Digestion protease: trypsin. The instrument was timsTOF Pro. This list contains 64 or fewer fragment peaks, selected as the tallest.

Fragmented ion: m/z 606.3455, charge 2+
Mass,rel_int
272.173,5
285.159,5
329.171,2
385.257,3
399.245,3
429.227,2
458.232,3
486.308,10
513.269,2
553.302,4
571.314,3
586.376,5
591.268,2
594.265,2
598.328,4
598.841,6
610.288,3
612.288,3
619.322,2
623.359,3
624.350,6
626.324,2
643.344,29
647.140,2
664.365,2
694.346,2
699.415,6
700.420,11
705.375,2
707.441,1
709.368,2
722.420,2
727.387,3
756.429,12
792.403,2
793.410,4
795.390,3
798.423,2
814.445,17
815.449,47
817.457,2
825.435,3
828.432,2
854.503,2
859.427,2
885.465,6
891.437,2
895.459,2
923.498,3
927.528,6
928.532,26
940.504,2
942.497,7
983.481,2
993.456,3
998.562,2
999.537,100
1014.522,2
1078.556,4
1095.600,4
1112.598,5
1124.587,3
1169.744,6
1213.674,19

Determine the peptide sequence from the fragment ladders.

The precursor has m/z 606.3455 and charge 2+, which gives a neutral mass of 1210.676 Da.

Beginning at water plus a proton (19.018), read the y ions from the C-terminus:
y2 272.173: +253.155 = a gap that fits P + R (order open)
y3 385.257: +113.084 = L/I
y4 486.308: +101.051 = T
y6 699.415: +213.107 = a gap that fits G + R, or N + V (order open)
y7 814.445: +115.030 = D
y8 927.528: +113.083 = L/I
y9 998.562: +71.034 = A
y10 1112.598: +114.036 = N
Step from the last y ion to MH+: 99.09 = V

In the b series, reading runs from the N-terminus and begins at a proton (1.007):
b ion 285.159: +284.152 = a gap that fits Q + R (order open)
b ion 513.269: +228.110 = a gap that fits D + L/I, or E + V, or M + P (order open)
b ion 940.504: +427.235 = residues not identified by this step
Delta (MH+ - H2O - last b): 253.17 = a gap that fits P + R (order open)

What the steps support is VNALD[gap 213.107]TL[gap 253.155]; they leave the rest open. Each L may be isoleucine.

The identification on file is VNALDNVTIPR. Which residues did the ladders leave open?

The gap of 213.107 is NV, calculated 213.111.
The gap of 253.155 is PR, calculated 253.154.
Its calculated mass is 1210.667 Da, and the precursor gives 1210.676.

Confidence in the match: 0.99
Peak annotations: y2 272.173, b3 285.159, y3 385.257, y4 486.308, b5 513.269, b6-NH3 610.288, y6 699.415, y7 814.445, b9-NH3 923.498, y8 927.528, b9 940.504, y9 998.562, y10-NH3 1095.600, y10 1112.598